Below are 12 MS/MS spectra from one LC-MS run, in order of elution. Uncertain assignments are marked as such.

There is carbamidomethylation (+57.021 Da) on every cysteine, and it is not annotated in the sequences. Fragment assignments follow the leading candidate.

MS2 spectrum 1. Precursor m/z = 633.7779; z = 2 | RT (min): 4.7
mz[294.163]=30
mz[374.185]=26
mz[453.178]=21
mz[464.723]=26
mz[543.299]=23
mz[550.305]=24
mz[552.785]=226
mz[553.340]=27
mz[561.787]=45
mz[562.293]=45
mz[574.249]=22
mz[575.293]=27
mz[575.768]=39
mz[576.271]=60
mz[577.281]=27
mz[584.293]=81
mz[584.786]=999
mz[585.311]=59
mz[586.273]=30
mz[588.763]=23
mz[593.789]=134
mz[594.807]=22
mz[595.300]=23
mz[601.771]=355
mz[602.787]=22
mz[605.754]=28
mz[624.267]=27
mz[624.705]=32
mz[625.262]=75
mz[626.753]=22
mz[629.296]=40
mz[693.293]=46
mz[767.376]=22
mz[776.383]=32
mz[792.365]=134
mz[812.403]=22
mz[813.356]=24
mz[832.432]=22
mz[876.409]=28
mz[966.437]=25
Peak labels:
693.293,y7
792.365,y8
294.163,b2
574.249,b4
629.296,y7-CH4SO
776.383,b8-H3PO4
584.786,precursor-H3PO4²⁺
601.771,precursor-CH4SO²⁺
625.262,precursor-NH3²⁺
Match: RHT[+79.9663]VGGGEM[+15.9949]AR
Confidence in the match: very likely, 90%

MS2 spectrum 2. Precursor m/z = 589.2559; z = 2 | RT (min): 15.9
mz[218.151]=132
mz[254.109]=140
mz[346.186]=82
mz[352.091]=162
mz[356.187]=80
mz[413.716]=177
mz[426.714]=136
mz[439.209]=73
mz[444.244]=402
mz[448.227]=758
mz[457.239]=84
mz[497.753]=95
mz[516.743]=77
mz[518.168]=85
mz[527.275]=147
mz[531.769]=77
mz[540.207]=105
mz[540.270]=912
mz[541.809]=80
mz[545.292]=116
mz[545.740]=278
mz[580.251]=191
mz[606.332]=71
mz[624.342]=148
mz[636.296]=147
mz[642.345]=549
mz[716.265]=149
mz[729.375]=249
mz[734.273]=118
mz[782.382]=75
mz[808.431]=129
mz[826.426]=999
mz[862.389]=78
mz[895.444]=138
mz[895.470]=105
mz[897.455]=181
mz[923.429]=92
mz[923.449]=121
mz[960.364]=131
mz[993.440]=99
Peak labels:
218.151,y2
444.244,y4
545.292,y5
642.345,y6
729.375,y7
826.426,y8
413.716,y8²⁺
993.440,y9
545.740,y10²⁺
352.091,b3
734.273,b7
960.364,b9
527.275,y5-H2O
624.342,y6-H2O
356.187,y7-H2O²⁺
808.431,y8-H2O
895.444,y9-H3PO4
448.227,y9-H3PO4²⁺
254.109,b3-H3PO4
518.168,b5-H2O
636.296,b7-H3PO4
716.265,b7-H2O
862.389,b9-H3PO4
540.270,precursor-H3PO4²⁺
580.251,precursor-H2O²⁺
Match: SPS[+79.9663]PSPTPEAK
Confidence in the match: near certain, 98%

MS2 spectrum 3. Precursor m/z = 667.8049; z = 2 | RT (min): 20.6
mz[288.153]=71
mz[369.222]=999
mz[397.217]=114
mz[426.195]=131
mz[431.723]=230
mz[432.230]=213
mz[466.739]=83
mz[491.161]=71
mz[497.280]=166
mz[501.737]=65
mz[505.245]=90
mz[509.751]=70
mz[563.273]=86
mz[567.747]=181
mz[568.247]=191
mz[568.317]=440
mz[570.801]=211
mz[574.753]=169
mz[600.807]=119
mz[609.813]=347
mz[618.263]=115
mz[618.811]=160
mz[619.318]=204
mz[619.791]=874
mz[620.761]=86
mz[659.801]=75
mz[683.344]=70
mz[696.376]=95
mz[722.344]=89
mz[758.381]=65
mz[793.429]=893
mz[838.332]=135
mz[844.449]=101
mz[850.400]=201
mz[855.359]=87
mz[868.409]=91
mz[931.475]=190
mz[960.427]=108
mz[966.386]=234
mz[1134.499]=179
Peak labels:
369.222,y3
497.280,y4
568.317,y5
696.376,y6
793.429,y7
397.217,y7²⁺
960.427,y8
1134.499,y10
567.747,y10²⁺
288.153,b3
838.332,b8
966.386,b9
431.723,y8-H3PO4²⁺
868.409,b9-H3PO4
618.811,precursor-H3PO4²⁺
619.318,int(PQAQPP)
568.247,y10²⁺+i
Match: SLSSS[+79.9663]PQAQPPR
Confidence in the match: very likely, 90%

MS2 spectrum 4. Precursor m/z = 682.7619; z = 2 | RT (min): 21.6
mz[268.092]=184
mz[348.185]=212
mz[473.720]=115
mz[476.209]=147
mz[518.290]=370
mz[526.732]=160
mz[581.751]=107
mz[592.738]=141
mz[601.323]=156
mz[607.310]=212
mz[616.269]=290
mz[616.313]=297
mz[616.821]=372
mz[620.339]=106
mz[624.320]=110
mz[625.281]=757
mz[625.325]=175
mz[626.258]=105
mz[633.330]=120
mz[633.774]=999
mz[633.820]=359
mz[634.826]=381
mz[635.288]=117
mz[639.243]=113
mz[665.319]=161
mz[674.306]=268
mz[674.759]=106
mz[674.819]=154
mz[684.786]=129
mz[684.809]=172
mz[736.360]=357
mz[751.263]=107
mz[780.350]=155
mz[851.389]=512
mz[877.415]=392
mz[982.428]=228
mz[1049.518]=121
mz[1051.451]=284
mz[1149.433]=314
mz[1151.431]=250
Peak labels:
348.185,y3
518.290,y5
665.319,y6
736.360,y7
851.389,y8
982.428,y9
1149.433,y10
639.243,y11²⁺
601.323,y6-CH4SO
1051.451,y10-H3PO4
633.774,precursor-H3PO4²⁺
Match: SQS[+79.9663]MDAM[+15.9949]GLSNK
Confidence in the match: very likely, 95%

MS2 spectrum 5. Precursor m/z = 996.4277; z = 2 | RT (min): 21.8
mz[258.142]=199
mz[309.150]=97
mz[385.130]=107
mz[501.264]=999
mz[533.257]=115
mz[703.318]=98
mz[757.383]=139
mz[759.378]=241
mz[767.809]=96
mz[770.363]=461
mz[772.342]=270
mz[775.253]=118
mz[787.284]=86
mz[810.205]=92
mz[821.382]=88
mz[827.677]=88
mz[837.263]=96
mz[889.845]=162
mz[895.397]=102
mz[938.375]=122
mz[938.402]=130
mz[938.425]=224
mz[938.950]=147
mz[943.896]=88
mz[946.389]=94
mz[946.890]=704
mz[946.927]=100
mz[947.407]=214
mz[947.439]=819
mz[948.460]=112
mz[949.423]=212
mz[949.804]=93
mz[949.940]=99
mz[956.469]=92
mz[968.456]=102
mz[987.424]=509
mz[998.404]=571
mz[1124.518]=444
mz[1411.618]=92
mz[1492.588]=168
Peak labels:
501.264,y4
770.363,y7
772.342,b6
968.456,b8
258.142,y2-NH3
1124.518,b10-H3PO4
947.439,precursor-H3PO4²⁺
987.424,precursor-H2O²⁺
Match: EEEVERPVSS[+79.9663]PGDPEQK
Confidence in the match: likely, 75%
Lower-ranked matches: EEEVERPVS[+79.9663]SPGDPEQK [long shot, 15%]
The doubt is over which residue is modified.

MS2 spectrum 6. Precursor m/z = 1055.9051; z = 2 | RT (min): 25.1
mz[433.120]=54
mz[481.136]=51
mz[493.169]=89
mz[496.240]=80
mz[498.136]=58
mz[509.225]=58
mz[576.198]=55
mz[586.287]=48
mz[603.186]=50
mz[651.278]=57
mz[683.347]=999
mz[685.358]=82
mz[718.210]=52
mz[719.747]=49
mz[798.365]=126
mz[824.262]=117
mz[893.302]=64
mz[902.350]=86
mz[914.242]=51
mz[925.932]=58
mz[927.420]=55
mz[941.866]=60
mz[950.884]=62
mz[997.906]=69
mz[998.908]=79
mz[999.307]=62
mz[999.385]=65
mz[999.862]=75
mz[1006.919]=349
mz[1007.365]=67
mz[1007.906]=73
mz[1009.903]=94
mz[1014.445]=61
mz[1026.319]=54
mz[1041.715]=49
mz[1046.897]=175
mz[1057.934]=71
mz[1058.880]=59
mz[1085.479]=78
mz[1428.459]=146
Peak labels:
586.287,y6
683.347,y7
798.365,y8
927.420,y9
1014.445,y10
1085.479,y11
999.385,y19²⁺
493.169,b4
824.262,b7
1026.319,b9
1428.459,b13
496.240,b5-H3PO4
576.198,b5-H2O
893.302,b8-H2O
1006.919,precursor-H3PO4²⁺
1046.897,precursor-H2O²⁺
433.120,int(DDSD)
Match: LPS[+79.9663]DTDDSDASEDPGPGAER
Confidence in the match: toss-up, 60%
Lower-ranked matches: LPSDT[+79.9663]DDSDASEDPGPGAER [long shot, 25%]; LPSDTDDS[+79.9663]DASEDPGPGAER [long shot, 10%]
The doubt is over which residue is modified.

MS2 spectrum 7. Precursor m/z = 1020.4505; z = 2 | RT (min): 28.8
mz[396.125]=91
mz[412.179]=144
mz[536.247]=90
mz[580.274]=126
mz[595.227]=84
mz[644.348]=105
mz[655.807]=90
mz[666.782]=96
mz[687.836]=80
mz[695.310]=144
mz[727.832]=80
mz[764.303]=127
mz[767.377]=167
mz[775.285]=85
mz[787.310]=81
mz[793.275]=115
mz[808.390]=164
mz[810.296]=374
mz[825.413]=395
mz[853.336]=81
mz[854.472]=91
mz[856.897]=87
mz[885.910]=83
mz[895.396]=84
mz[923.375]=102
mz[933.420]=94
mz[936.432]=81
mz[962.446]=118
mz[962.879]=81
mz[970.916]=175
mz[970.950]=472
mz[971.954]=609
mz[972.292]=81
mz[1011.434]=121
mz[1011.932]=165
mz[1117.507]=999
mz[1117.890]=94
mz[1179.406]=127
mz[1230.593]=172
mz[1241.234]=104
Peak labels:
644.348,y6
933.420,y9
1117.507,y11
1230.593,y12
970.916,y18²⁺
810.296,b7
923.375,b8
793.275,b7-NH3
825.413,b8-H3PO4
1011.434,precursor-H2O²⁺
1011.932,precursor-NH3²⁺
Match: VNSNS[+79.9663]LDLPSSSDTTHASK
Confidence in the match: toss-up, 55%
Lower-ranked matches: VNS[+79.9663]NSLDLPSSSDTTHASK [long shot, 35%]
The doubt is over which residue is modified.

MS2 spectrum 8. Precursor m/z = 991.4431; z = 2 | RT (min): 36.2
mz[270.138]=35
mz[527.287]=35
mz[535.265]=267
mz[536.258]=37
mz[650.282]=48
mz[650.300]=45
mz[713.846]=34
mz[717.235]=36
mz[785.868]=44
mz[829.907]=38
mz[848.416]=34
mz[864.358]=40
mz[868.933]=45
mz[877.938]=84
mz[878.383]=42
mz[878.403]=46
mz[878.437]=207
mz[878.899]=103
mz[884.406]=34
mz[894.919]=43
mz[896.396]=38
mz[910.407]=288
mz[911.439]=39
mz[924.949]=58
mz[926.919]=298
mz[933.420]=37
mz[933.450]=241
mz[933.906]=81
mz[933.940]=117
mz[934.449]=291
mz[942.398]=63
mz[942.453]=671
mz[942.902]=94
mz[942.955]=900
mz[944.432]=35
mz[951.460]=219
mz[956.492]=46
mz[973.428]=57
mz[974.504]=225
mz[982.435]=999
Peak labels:
535.265,y4
650.300,y5
910.407,y7
878.403,y14²⁺
926.919,y15²⁺
877.938,y15-H3PO4²⁺
974.504,b9-H3PO4
942.453,precursor-H3PO4²⁺
982.435,precursor-H2O²⁺
942.955,precursor-H3PO4²⁺+i
Match: EPPTIRPNS[+79.9663]PYDLCSR
Confidence in the match: very likely, 85%

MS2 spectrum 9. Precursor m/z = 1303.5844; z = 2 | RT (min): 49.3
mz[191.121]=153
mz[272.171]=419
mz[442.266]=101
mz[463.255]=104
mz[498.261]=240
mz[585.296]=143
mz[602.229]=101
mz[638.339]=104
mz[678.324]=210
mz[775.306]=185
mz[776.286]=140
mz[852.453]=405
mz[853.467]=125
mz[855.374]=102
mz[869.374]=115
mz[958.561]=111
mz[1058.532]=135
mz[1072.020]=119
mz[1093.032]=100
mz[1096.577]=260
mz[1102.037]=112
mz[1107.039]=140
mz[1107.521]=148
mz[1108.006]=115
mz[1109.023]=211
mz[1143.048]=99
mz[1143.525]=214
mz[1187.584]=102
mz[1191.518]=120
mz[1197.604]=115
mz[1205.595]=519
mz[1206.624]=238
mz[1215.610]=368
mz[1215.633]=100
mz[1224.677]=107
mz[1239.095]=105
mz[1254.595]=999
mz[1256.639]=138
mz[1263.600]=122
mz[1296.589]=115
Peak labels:
272.171,y2
498.261,y4
585.296,y5
852.453,y8
1096.577,y10
1224.677,y11
1107.521,y19²⁺
1058.532,y19-H3PO4²⁺
775.306,b7-H3PO4
1254.595,precursor-H3PO4²⁺
Match: KPS[+79.9663]PSES[+79.9663]PEPWKPFPAVSPEPR
Confidence in the match: toss-up, 55%
Lower-ranked matches: KPS[+79.9663]PS[+79.9663]ESPEPWKPFPAVSPEPR [long shot, 30%]
The doubt is over which residue is modified.

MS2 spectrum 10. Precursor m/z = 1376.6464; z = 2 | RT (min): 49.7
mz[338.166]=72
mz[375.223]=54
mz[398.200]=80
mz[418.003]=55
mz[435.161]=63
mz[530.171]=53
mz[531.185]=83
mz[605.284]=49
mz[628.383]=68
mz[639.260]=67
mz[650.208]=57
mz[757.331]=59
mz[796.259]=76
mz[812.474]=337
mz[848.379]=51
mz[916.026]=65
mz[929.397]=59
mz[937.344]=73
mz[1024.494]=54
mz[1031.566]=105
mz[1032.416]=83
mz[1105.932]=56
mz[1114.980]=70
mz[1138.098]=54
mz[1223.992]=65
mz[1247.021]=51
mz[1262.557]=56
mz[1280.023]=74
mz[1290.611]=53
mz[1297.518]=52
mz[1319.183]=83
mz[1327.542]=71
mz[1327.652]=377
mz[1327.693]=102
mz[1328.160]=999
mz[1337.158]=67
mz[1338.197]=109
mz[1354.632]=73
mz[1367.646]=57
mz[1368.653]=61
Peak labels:
628.383,y5
812.474,y7
937.344,b9
1327.693,y12-H2O
916.026,y18-H3PO4²⁺
1032.416,b10-H2O
1327.652,precursor-H3PO4²⁺
1367.646,precursor-H2O²⁺
1328.160,precursor-H3PO4²⁺+i
Match: SSSCGDTELLGQATLPVGS[+79.9663]PSRPLSR
Confidence in the match: toss-up, 55%

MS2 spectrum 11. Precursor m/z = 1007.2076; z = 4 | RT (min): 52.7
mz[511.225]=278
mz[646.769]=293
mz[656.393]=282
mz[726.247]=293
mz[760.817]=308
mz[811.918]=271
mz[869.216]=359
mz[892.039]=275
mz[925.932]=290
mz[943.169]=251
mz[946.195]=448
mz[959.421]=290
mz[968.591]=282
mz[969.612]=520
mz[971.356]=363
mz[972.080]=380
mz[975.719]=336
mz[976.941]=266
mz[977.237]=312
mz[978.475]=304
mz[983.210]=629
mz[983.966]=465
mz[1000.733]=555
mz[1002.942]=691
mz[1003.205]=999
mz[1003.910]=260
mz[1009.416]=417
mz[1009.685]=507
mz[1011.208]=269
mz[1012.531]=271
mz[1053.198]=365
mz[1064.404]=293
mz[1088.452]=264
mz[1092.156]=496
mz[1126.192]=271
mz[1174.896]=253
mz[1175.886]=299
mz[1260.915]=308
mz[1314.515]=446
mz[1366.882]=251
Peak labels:
656.393,y6
1088.452,b21²⁺
1002.942,precursor-NH3⁴⁺
Match: CSDAAGYPHATHDLEGPPLDAYSIQGQHTIS[+79.9663]PLDLAK
Confidence in the match: long shot, 35%
Lower-ranked matches: CSDAAGYPHATHDLEGPPLDAY[+79.9663]SIQGQHTISPLDLAK [long shot, 10%]; CSDAAGY[+79.9663]PHATHDLEGPPLDAYSIQGQHTISPLDLAK [long shot, 5%]
The doubt is over which residue is modified.

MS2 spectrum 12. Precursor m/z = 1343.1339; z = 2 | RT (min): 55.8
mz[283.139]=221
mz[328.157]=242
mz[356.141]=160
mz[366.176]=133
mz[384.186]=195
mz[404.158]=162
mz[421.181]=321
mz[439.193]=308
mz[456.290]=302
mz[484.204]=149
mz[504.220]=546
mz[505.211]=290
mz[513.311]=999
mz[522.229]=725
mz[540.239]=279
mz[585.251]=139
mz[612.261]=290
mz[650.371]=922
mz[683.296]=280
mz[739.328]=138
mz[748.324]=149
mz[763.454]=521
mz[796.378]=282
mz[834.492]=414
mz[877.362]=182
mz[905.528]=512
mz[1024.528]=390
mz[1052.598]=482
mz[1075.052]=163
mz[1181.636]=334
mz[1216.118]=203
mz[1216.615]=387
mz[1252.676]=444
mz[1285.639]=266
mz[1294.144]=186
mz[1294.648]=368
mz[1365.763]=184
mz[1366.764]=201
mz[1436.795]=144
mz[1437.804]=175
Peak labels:
456.290,y4
513.311,y5
650.371,y6
763.454,y7
834.492,y8
905.528,y9
1052.598,y10
1181.636,y11
1252.676,y12
1365.763,y13
1436.795,y14
1024.528,y20²⁺
1075.052,y21²⁺
1216.118,y24²⁺
439.193,b5-H3PO4
540.239,b6-H3PO4
1294.144,precursor-H3PO4²⁺
283.139,int(PGQ)
328.157,int(GAQA)
356.141,int(PEE)
384.186,int(PGQT)
484.204,int(PEEGA)
612.261,int(PEEGAQ)
1216.615,y24²⁺+i
1294.648,precursor-H3PO4²⁺+i
1366.764,y13+i
1437.804,y14+i
Match: SS[+79.9663]PGQTPEEGAQALAEFAALHGPALR
Confidence in the match: very likely, 85%
Lower-ranked matches: S[+79.9663]SPGQTPEEGAQALAEFAALHGPALR [long shot, 15%]
The doubt is over which residue is modified.

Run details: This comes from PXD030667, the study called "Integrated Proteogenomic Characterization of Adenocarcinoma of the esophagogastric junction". The biological source of the sample is Homo sapiens. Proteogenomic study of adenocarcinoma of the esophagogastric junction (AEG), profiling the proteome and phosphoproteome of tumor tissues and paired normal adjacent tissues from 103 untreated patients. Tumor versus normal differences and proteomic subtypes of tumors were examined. The protease used was trypsin. Measurements were performed with autoflex as the instrument.